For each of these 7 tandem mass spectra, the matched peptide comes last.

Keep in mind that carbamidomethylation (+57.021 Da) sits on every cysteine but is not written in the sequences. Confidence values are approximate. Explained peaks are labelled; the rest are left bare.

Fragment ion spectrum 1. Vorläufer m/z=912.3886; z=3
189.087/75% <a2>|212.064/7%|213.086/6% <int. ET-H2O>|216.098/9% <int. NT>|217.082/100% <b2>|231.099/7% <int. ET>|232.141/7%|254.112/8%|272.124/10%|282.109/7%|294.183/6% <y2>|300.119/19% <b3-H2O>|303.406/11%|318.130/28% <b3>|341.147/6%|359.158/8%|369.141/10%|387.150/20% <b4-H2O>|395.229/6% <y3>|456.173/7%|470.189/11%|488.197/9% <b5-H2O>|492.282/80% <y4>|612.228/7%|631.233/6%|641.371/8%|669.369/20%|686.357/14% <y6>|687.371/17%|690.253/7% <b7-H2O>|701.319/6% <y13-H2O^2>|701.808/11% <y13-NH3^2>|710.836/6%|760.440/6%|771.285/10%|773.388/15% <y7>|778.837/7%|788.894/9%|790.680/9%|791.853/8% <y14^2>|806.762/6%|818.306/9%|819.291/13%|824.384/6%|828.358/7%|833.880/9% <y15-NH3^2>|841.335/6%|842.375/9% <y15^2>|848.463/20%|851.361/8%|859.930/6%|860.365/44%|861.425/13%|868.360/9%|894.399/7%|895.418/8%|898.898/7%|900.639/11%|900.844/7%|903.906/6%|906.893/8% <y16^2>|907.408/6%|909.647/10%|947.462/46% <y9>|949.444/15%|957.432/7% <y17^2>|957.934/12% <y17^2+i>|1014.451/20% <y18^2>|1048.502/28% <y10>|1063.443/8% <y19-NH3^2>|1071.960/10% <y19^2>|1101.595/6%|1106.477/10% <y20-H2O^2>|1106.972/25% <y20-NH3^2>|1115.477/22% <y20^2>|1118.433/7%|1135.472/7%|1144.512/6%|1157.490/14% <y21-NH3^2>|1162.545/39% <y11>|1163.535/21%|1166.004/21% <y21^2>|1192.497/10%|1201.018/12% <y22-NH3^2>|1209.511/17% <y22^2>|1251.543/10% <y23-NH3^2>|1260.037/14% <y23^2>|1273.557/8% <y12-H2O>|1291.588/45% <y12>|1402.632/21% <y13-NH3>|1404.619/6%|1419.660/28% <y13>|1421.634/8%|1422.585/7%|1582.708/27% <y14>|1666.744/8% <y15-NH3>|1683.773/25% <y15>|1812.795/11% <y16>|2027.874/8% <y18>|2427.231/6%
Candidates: {"SETSTSDNTETYQENTSSSGHPTFK": "very high, 99%"}
Calculated mass: 2734.1478 Da; Bond coverage: 20 of 24; Source protein: E3 ubiquitin-protein ligase RNF138 (RNF138, Q8WVD3); Species: Homo sapiens; Neutral mass: 2734.144 Da

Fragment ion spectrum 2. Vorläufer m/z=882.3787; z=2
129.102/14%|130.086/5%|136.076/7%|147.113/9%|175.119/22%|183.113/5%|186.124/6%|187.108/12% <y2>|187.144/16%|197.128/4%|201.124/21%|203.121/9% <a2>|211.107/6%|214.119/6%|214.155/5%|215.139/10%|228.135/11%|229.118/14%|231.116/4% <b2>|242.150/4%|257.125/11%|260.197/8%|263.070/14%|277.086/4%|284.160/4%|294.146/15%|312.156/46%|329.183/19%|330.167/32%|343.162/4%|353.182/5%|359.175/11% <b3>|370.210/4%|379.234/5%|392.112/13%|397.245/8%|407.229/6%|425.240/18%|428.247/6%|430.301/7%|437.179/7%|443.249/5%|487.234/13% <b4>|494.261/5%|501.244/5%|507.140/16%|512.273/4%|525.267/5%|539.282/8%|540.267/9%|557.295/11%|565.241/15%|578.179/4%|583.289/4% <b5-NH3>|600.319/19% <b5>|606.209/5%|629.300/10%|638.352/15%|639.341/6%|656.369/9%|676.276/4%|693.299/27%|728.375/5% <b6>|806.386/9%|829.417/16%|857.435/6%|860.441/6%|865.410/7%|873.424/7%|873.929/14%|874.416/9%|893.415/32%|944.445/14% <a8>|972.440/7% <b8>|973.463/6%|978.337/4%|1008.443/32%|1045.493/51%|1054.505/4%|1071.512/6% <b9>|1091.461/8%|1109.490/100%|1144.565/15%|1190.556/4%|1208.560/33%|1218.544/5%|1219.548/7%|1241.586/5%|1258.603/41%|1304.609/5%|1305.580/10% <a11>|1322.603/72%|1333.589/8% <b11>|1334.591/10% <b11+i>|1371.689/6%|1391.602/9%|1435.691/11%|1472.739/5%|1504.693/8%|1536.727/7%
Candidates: {"MVQQLQEDVDM(ox)EDAP": "high, 90%"}
Calculated mass: 1762.7390 Da; Bond coverage: 9 of 14; Source protein: Probable ribosome biogenesis protein RLP24 (RSL24D1, Q9UHA3); Species: Homo sapiens; Neutral mass: 1762.743 Da

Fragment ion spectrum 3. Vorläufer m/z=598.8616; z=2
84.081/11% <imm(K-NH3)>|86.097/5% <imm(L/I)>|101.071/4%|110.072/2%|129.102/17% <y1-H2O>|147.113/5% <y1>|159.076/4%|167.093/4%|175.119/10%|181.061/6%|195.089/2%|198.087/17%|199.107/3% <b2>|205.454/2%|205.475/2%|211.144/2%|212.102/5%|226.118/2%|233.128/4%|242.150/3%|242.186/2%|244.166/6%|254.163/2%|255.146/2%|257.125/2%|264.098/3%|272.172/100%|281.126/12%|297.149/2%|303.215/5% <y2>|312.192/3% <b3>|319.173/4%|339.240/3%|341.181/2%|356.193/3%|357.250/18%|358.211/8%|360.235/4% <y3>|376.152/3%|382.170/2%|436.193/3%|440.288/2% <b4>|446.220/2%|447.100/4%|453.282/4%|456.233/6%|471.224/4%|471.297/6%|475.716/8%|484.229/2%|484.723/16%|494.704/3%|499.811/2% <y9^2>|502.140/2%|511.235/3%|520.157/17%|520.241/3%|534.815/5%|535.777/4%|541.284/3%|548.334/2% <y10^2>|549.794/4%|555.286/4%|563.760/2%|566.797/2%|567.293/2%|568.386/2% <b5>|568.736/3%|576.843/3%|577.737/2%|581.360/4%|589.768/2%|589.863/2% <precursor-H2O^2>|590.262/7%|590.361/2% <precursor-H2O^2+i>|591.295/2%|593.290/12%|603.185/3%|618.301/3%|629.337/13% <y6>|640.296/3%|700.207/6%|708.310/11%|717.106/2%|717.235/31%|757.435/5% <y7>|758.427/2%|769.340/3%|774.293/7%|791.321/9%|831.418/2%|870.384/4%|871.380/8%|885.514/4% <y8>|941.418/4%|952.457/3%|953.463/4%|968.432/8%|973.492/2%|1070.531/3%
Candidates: {"TPIKKPGDGRK": "high, 90%"}
Calculated mass: 1195.7037 Da; Bond coverage: 8 of 10; Source protein: Double-stranded RNA-binding protein Staufen homolog 1 (STAU1, O95793); Species: Homo sapiens; Neutral mass: 1195.709 Da

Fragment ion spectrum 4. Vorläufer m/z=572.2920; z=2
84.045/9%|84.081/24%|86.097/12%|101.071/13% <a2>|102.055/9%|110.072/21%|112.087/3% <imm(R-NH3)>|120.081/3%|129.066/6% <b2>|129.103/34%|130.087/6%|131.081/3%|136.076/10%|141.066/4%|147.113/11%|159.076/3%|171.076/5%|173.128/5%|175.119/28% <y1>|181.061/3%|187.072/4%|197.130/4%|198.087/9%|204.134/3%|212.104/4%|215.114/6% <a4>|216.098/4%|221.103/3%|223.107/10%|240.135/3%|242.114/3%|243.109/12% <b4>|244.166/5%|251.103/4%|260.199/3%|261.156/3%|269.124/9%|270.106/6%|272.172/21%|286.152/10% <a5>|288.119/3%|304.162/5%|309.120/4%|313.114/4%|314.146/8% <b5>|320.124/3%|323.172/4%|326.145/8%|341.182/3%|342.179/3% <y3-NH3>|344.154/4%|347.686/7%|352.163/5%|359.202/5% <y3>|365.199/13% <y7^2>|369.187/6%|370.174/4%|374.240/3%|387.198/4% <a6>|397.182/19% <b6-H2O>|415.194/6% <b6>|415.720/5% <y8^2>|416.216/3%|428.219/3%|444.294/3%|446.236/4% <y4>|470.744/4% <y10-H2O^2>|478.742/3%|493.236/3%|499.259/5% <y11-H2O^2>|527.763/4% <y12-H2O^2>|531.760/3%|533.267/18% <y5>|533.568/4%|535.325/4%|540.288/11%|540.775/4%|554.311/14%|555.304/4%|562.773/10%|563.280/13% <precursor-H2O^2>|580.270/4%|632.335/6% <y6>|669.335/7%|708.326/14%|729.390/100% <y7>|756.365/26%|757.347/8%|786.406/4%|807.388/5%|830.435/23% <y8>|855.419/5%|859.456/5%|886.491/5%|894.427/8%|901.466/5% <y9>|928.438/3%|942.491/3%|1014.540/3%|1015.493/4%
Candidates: {"AGGGATPVSSPSR": "very high, 99%"}
Calculated mass: 1142.5680 Da; Bond coverage: 9 of 12; Source protein: Microtubule cross-linking factor 1 (MTCL1, Q9Y4B5); Species: Homo sapiens; Neutral mass: 1142.569 Da

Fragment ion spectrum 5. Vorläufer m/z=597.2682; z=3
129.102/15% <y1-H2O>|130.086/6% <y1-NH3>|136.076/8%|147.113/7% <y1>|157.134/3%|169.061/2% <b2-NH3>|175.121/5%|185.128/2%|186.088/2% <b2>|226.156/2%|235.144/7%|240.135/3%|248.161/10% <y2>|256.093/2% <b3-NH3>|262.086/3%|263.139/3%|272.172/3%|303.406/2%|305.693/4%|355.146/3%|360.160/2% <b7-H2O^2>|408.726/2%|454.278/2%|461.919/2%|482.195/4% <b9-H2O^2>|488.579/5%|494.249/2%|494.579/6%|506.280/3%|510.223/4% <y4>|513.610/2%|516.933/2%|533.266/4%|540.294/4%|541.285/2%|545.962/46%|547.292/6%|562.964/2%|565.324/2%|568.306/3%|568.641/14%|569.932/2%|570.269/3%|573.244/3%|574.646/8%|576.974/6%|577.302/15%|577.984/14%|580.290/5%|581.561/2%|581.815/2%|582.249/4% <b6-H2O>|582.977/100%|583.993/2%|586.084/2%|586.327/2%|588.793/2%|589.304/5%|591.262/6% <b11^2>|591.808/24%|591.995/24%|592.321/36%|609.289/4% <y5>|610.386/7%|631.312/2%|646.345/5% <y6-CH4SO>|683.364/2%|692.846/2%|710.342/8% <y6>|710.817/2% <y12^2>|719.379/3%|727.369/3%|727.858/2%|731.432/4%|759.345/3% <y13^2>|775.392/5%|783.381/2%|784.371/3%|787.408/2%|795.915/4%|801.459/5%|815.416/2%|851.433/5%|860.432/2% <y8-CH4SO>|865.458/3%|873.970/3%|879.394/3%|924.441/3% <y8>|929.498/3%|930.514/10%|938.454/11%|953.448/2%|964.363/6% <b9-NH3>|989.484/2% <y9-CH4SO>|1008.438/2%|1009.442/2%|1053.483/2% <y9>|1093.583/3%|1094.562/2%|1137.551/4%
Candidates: {"QGSPTEHEDVTVM(ox)DTK": "high, 90%"}
Calculated mass: 1788.7836 Da; Bond coverage: 10 of 15; Source protein: Inositol 1,4,5-trisphosphate-gated calcium channel ITPR2 (ITPR2, Q14571); Species: Homo sapiens; Neutral mass: 1788.783 Da

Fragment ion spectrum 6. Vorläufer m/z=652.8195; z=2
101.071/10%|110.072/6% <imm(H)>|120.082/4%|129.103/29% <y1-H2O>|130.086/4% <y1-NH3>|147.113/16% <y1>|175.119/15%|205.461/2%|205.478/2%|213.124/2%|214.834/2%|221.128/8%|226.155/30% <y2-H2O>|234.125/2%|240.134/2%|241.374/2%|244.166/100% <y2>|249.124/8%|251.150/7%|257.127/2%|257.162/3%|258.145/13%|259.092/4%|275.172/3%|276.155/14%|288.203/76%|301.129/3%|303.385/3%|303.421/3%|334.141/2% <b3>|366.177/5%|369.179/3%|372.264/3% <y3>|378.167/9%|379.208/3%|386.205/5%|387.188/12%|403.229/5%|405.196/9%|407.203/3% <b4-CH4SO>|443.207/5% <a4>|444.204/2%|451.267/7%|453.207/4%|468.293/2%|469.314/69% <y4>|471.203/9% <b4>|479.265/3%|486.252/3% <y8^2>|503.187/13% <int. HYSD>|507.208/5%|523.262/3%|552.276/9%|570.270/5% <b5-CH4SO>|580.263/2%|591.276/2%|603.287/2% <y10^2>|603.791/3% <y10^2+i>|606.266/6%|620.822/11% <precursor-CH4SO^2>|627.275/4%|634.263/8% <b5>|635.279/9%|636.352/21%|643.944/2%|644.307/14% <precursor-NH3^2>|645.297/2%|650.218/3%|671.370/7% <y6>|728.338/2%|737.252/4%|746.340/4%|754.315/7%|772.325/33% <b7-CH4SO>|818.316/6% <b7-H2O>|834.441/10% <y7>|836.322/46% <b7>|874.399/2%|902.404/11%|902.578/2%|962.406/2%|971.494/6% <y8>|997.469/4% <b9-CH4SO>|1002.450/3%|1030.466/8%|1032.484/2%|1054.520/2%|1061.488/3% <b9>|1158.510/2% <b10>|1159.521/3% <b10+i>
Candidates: {"VSM(ox)HYSDPKPK": "very high, 99%"}
Calculated mass: 1303.6231 Da; Bond coverage: 8 of 10; Source protein: RNA-binding protein 10 (RBM10, P98175); Species: Homo sapiens; Neutral mass: 1303.624 Da

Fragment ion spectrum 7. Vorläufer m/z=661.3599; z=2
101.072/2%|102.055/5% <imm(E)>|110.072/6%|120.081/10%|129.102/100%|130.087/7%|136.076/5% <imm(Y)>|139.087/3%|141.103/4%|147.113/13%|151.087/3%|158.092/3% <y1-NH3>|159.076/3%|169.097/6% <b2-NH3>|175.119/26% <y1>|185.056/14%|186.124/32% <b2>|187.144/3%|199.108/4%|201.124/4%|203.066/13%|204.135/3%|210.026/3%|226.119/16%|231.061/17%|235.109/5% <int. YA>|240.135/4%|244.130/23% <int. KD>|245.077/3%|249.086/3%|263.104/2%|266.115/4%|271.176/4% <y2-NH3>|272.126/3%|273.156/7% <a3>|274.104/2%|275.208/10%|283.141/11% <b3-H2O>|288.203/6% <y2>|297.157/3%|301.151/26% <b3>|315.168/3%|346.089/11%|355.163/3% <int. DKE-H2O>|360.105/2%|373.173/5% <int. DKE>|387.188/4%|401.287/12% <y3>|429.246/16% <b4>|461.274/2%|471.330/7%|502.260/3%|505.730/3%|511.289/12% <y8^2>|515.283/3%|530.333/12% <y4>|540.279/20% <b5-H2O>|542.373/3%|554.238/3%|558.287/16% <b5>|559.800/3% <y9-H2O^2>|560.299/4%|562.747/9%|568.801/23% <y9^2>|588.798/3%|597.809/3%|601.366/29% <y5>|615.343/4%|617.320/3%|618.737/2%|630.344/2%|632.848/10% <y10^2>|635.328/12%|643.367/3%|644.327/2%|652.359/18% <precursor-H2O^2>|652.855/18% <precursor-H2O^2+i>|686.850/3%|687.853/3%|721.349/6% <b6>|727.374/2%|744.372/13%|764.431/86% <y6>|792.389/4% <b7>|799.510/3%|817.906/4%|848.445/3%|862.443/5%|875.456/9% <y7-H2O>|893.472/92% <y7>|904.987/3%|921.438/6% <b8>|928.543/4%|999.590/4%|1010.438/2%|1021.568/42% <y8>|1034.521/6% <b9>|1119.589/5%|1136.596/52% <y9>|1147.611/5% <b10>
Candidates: {"GKDKEYAEIIR": "very high, 99%"}
Calculated mass: 1320.7038 Da; Bond coverage: 10 of 10; Source protein: Ubiquitin-conjugating enzyme E2 R2 (UBE2R2, Q712K3); Species: Homo sapiens; Neutral mass: 1320.705 Da

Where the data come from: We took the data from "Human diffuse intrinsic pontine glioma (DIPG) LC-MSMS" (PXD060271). Biological source: Homo sapiens. The digesting enzyme was trypsin. The instrument in this experiment was Q Exactive HF; ions were fragmented by HCD.